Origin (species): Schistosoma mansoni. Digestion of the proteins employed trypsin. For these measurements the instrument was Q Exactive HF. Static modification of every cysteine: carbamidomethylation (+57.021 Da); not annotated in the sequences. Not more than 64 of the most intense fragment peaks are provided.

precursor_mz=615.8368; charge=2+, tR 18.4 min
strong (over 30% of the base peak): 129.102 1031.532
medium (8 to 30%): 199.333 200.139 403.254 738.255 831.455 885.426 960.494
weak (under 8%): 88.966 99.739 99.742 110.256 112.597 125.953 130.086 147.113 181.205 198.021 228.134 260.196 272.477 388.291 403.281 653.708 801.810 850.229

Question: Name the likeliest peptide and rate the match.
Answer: AKAEEEANKLK - almost certain

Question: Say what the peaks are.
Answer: 147.113 [y1], 260.196 [y2], 388.291 [y3], 831.455 [y7], 960.494 [y8], 1031.532 [y9], 200.139 [b2], 129.102 [y1-18], 130.086 [y1-17]

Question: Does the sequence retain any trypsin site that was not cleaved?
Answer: 2 in total, after K2 and K9.

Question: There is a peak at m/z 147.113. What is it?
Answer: It is y1 at m/z 147.113: the last residue (K), charge 1+.

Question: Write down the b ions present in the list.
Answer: b2.